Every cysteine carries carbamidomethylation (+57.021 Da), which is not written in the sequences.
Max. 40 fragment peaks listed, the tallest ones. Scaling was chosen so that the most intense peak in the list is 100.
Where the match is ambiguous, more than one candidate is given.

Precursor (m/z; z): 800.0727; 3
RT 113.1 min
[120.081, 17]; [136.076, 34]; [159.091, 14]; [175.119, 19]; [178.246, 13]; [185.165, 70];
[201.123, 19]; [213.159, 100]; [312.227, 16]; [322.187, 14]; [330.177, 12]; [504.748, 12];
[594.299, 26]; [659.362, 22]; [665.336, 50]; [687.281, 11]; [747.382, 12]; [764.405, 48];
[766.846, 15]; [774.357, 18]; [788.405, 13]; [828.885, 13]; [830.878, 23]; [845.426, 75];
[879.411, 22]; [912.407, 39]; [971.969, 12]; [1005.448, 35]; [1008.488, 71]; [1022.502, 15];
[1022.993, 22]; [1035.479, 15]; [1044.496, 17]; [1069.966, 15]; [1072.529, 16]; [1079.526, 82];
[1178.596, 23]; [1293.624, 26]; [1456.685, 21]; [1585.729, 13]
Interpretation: VLVTGK[Carbamyl]TAEYDVAYGESHLFR - 0.85; alternatively something unlisted - 0.15
PTMs: carbamylation on K6
Elemental formula: C108H164N28O34
Calculated mass: 2397.1965 Da
Precursor error: -0.1 ppm
Bond coverage: 15 of 20
Source protein: Collagen alpha-1(VI) chain (COL6A1, P12109)
Position in protein: 985-1005
Observed mass: 2397.196 Da
Order not fixed by the main ion series: V1-L2, T4-K6, S17-L19
Assignments: {"120.081": "imm. F", "136.076": "imm. Y", "175.119": "y1", "185.165": "a2", "201.123": "internal VT", "213.159": "b2", "312.227": "b3", "322.187": "y2", "330.177": "internal TGK[Carbamyl]", "504.748": "y8++", "659.362": "y5", "788.405": "y6", "828.885": "y14++", "845.426": "y7", "879.411": "y15++", "1008.488": "y8", "1035.479": "y18-NH3++", "1079.526": "y9", "1178.596": "y10", "1293.624": "y11", "1456.685": "y12", "1585.729": "y13"}

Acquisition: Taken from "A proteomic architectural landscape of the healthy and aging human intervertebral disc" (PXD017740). Derived from Homo sapiens. Spatial proteomics of human lumbar intervertebral discs from a young and an aged cadaver, sampling 11 locations (outer and inner annulus fibrosus, nucleus pulposus and transition zone) across three disc levels to build a reference proteome and describe age-related changes. Recorded for this sample: material: intervertebral disc; extract: 4M guanidine hydrochloride extract, tryptic peptides; fraction: high pH reversed-phase fraction 2. Peptides were produced with trypsin as the protease. Instrument: Orbitrap Fusion Lumos, HCD.